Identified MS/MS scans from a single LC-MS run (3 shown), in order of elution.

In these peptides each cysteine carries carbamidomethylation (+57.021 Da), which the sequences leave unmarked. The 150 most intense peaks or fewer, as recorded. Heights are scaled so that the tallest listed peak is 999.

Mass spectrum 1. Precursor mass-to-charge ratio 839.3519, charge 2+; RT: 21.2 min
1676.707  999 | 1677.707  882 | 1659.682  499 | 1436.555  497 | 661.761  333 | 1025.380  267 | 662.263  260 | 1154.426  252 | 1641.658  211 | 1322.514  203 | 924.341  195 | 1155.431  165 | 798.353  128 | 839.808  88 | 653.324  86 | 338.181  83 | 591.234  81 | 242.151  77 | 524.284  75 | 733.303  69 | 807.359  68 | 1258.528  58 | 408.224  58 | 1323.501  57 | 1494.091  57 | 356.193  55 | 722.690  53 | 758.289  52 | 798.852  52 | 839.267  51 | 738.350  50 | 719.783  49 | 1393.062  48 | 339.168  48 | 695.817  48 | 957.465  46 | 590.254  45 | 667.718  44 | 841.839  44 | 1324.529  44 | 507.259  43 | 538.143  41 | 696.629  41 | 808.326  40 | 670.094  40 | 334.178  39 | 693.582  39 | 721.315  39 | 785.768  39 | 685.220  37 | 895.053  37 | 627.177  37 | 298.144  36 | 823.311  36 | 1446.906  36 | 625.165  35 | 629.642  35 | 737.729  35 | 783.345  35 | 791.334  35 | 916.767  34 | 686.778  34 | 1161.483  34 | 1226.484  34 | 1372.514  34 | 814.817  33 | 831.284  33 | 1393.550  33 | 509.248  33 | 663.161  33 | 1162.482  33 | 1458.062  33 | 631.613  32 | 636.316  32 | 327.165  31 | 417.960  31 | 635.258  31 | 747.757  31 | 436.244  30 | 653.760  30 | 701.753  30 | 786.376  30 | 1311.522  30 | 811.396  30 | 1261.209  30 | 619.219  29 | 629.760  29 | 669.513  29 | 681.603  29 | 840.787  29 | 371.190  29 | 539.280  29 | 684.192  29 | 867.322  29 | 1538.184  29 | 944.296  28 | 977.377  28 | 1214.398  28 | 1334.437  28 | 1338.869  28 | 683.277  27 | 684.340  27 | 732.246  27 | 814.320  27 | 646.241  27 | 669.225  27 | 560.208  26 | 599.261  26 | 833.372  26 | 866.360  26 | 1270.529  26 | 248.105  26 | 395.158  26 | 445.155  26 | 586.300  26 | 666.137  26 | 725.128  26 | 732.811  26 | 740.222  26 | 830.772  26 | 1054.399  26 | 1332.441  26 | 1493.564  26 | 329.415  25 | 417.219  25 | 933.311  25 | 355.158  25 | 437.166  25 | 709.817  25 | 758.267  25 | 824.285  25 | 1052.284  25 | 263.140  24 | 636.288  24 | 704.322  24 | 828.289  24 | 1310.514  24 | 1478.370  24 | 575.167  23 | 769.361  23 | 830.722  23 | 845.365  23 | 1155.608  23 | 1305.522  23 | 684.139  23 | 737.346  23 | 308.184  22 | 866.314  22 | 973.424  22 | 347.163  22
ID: QLNPAETGEM(ox)EDGDR [very high, 99%]
What each peak is:
1677.707: prec
1436.555: y13
661.761: y12^2+
1025.380: y9
662.263: y12^2+ iso1
1154.426: y10
1322.514: y12
924.341: y8
1155.431: y10 iso1
653.324: b6
338.181: b3-H2O
591.234: y5
242.151: b2
524.284: b5
807.359: prec-CH4SO^2+
356.193: b3
339.168: b3-NH3
507.259: b5-NH3
811.396: b8
629.760: y12-CH4SO^2+
867.322: y7
636.288: b6-NH3
737.346: b7-NH3
347.163: y3

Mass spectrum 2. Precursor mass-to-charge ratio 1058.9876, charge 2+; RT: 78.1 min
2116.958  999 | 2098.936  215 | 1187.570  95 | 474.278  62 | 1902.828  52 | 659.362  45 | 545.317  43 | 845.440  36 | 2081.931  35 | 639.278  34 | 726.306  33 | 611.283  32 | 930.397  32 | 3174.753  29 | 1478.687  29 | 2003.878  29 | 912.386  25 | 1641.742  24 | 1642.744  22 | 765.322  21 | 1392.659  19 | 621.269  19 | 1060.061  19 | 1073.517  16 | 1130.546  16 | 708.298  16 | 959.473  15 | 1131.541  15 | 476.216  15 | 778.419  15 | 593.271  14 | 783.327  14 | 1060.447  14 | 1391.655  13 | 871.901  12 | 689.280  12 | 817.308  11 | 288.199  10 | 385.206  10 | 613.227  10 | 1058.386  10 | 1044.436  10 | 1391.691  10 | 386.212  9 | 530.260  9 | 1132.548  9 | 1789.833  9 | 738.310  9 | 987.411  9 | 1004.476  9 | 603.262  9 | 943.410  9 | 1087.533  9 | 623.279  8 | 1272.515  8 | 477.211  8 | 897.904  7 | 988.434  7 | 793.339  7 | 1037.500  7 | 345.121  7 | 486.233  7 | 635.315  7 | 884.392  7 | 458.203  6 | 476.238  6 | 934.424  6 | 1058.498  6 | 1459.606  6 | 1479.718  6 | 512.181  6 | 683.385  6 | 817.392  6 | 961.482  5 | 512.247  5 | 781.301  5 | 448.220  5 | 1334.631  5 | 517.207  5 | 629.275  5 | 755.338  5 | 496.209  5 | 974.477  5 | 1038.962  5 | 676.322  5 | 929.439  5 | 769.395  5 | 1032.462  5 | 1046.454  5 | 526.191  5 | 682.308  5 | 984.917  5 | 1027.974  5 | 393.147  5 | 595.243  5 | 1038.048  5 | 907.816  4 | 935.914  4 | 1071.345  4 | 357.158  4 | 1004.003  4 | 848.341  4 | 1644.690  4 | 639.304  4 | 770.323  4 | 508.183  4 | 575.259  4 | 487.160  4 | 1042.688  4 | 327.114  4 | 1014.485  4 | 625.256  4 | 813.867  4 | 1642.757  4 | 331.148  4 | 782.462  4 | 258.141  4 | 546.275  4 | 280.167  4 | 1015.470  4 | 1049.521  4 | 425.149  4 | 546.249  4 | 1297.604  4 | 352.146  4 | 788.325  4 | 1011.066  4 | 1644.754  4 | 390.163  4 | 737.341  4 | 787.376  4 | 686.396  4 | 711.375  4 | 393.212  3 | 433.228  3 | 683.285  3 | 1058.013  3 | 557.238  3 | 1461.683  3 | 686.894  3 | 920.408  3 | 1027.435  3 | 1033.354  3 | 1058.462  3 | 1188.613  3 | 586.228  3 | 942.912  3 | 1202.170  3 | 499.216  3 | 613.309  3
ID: LTCTYSGFGGNNWNAWIR [very high, 99%]
What each peak is:
2116.958: prec
1187.570: y10
474.278: y3
1902.828: y16
659.362: y5
545.317: y4
845.440: y6
639.278: b5
726.306: b6
611.283: a5
930.397: b8
1478.687: y13
2003.878: y17
912.386: b8-H2O
1641.742: y14
1642.744: y14 iso1
765.322: b7-H2O
1392.659: y12 iso1
621.269: b5-H2O
1073.517: y8
1130.546: y9
708.298: b6-H2O
959.473: y7
1131.541: y9 iso1
476.216: b4
783.327: b7
1391.655: y12
871.901: y15^2+
288.199: y2
1044.436: b10
1132.548: y9 iso2
987.411: b9
943.410: y16-NH3^2+
1272.515: b12
458.203: b4-H2O
512.181: int CTYS
448.220: a4
1334.631: y11
755.338: a7
526.191: int TCTY
357.158: b3-H2O
1642.757: y14 iso1
425.149: int CTY
352.146: int TYS
942.912: y16-H2O^2+

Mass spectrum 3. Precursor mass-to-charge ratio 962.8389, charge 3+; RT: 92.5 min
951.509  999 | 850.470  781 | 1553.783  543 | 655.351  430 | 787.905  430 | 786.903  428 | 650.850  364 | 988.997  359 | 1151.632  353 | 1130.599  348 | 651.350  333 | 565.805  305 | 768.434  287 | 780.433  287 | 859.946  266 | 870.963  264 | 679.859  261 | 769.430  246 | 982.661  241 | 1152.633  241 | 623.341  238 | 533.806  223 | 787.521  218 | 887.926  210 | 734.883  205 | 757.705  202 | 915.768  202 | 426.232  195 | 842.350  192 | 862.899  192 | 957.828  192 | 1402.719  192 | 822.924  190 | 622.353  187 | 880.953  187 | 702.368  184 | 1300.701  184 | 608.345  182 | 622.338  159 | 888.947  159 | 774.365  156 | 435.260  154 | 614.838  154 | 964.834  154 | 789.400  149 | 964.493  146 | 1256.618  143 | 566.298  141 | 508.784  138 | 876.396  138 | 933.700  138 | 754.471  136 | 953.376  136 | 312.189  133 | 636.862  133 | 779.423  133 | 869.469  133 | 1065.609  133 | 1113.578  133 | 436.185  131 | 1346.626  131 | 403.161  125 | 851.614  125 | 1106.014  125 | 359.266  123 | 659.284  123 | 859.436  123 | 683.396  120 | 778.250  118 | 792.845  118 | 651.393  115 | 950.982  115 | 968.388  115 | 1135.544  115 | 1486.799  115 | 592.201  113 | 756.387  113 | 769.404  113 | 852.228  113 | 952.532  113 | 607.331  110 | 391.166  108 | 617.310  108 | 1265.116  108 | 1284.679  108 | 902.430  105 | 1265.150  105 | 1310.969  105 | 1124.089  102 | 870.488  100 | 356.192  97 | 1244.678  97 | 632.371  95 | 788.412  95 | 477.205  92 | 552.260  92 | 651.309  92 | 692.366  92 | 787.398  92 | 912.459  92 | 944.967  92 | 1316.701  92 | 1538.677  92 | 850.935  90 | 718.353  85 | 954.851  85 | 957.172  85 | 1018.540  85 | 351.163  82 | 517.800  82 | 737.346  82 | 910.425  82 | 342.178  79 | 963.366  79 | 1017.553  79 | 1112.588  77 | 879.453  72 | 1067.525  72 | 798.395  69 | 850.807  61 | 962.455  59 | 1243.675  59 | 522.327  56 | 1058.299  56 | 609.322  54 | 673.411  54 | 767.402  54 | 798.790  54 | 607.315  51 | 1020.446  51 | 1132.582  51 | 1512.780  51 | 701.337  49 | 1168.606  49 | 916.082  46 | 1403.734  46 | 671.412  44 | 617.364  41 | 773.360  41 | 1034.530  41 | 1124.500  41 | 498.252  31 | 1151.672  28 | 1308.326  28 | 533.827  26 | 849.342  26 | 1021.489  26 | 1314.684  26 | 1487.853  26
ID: IPTM(ox)PVITFNLGGQSYSLTAEQYVLK [high, 90%]
What each peak is:
951.509: y8
850.470: y7
655.351: b6
1151.632: y10
1130.599: b10
768.434: b7
769.430: b7 iso1
1152.633: y10 iso1
1300.701: b12
312.189: b3
779.423: y6
1113.578: b10-NH3
436.185: int GQSY
359.266: y3
756.387: y13-H2O^2+
356.192: int LGGQ
692.366: y12-H2O^2+
957.172: prec-NH3^3+
342.178: int NLGG
1112.588: b10-H2O
1243.675: b11
522.327: y4
1512.780: y13-NH3
1314.684: y11

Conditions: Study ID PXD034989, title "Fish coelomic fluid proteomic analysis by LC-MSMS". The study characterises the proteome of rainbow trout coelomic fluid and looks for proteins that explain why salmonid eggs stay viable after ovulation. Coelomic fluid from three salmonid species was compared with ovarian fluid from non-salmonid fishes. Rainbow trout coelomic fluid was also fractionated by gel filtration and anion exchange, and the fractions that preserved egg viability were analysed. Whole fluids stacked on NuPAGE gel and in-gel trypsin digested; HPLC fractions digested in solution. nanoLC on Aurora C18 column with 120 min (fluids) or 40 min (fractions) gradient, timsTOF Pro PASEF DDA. The peptides come from proteins digested with trypsin. Measurements were performed with timsTOF Pro as the instrument.